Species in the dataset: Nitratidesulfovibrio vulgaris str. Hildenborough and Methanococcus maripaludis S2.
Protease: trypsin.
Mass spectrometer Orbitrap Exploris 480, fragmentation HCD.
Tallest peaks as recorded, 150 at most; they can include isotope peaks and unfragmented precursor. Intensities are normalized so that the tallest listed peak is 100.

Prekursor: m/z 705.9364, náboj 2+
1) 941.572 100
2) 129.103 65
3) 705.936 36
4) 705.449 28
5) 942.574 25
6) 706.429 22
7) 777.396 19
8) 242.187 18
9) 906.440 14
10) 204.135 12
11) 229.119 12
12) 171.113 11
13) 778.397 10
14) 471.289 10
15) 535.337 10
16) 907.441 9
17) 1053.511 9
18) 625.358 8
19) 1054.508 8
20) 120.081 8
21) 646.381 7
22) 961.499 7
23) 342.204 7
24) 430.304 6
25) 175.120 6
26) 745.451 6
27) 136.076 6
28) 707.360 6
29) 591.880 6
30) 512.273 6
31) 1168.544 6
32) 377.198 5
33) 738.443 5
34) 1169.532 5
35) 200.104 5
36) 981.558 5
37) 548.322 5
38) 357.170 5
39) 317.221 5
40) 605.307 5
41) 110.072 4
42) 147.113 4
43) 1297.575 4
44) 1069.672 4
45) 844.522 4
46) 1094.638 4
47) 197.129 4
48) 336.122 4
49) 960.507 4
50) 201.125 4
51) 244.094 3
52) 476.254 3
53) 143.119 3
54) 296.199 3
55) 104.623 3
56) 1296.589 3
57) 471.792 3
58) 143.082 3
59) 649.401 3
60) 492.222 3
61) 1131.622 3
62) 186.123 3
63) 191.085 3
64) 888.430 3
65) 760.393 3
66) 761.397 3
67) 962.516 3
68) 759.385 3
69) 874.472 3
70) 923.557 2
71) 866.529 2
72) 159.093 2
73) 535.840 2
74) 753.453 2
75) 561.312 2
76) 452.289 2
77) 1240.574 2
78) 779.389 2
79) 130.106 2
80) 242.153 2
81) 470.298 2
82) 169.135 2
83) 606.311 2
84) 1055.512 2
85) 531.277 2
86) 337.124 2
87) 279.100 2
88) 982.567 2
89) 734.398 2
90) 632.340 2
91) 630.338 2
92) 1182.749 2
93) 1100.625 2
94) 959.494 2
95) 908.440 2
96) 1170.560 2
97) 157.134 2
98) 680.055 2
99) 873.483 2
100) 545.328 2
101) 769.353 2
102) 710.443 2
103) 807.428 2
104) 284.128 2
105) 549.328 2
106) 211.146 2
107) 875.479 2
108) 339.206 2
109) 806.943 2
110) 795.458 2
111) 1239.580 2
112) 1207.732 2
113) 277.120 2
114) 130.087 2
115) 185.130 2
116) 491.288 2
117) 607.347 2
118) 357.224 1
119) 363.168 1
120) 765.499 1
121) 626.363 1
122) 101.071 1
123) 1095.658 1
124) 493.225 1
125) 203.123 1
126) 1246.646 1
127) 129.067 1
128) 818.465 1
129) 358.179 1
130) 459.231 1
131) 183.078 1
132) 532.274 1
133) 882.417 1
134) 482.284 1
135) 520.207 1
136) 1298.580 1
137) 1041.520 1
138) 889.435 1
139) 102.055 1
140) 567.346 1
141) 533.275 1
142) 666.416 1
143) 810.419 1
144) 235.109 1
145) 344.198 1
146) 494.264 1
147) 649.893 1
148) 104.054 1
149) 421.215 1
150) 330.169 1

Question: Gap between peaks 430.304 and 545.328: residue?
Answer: Difference 115.024, in line with aspartate (D) (residue mass 115.027).

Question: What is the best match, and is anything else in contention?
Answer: IDLKPVVTDLLGK
Confidence: confident, 99%

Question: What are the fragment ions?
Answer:
y1-H2O 129.10
y1-NH3 130.09
y1-H2O isotope 130.11
y1 147.11
y2-H2O 186.12
a2 201.13
y2 204.14
b2 229.12
int. PVV 296.20
y3 317.22
int. TDL 330.17
b3 342.20
y4 430.30
b4-H2O 452.29
b4 470.30
y9++ 471.29
y9++ isotope 471.79
b9-H2O++ 482.28
b9++ 491.29
int. PVVTD 512.27
y10++ 535.34
y10++ isotope 535.84
y5 545.33
b5 567.35
y11++ 591.88
int. PVVTDL 625.36
int. PVVTDL isotope 626.36
y6 646.38
y12++ 649.40
b6 666.42
precursor++ 705.94
y7 745.45
b7 765.50
y8 844.52
b8 866.53
y9-H2O 923.56
y9 941.57
y9 isotope 942.57
b9 981.56
b9 isotope 982.57
y10 1069.67
b10 1094.64
y11 1182.75
b11 1207.73
Likely interfering peptide: LGADFEATLDAMR, 2+, precursor 705.34. Ions: b2 171.11, y1 175.12, b3 242.15, y3 377.20, y5 605.31, y7 777.40, y8 906.44, y9 1053.51, y11 1239.58, y12 1296.59